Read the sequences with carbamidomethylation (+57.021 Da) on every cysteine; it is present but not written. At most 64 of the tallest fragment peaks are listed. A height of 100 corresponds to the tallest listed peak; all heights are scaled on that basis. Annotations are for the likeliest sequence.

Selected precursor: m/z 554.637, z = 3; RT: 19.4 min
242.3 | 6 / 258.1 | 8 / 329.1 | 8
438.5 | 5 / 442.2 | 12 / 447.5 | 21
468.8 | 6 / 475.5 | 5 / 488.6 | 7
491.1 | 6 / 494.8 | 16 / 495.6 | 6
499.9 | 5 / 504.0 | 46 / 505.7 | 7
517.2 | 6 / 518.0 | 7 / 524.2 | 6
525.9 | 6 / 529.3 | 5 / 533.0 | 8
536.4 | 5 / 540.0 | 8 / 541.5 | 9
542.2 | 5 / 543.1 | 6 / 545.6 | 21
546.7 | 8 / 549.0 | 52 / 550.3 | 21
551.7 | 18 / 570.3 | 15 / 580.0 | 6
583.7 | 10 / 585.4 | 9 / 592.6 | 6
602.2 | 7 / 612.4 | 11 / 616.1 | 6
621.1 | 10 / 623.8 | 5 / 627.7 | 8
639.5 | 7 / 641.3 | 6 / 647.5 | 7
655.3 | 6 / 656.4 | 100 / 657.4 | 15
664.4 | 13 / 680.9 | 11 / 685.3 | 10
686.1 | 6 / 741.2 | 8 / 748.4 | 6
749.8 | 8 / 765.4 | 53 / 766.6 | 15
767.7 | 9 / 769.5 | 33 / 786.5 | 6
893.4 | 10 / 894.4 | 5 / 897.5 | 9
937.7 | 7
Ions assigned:
258.1 → y2-NH3
329.1 → b3
442.2 → b4
447.5 → y8++
499.9 → b9++
504.0 → y9++
541.5 → b5
549.0 → prec-H2O+++
585.4 → b11++
621.1 → b12++
656.4 → b6
657.4 → b6 M+1
664.4 → y6
765.4 → y7
766.6 → y7 M+1
769.5 → b7
893.4 → y8
894.4 → y8 M+1
897.5 → b8
Best match: RGDLVDIKTNGAFQK
Conf.: 99%
Not ruled out: n/a
Modifications: none
Chemical formula: C72H120N22O23
Monoisotopic mass: 1660.8897 Da
Matched intensity: 54%
Bonds covered: 9 of 14
From protein: Large ribosomal subunit protein eL21 (rpl-21, P34334)
Taxon: Caenorhabditis elegans
Precursor neutral mass: 1660.889 Da
Order taken from the database: R1-D3, N10-G11, F13-K15

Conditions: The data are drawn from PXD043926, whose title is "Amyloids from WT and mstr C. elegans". The biological source of the sample is Caenorhabditis elegans. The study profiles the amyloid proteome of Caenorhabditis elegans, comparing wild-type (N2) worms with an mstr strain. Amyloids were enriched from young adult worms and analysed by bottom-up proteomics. Sample details: strain: N2; genotype: wild type; material: whole worms; time: young adult; extract: amyloid enrichment (water-recovered, NaCl-precipitated insoluble fraction). Peptides were produced with trypsin as the protease. Spectra were acquired by HCD fragmentation; the instrument was Orbitrap Fusion Lumos. Fragments were measured at unit resolution, so match them within 0.5 m/z.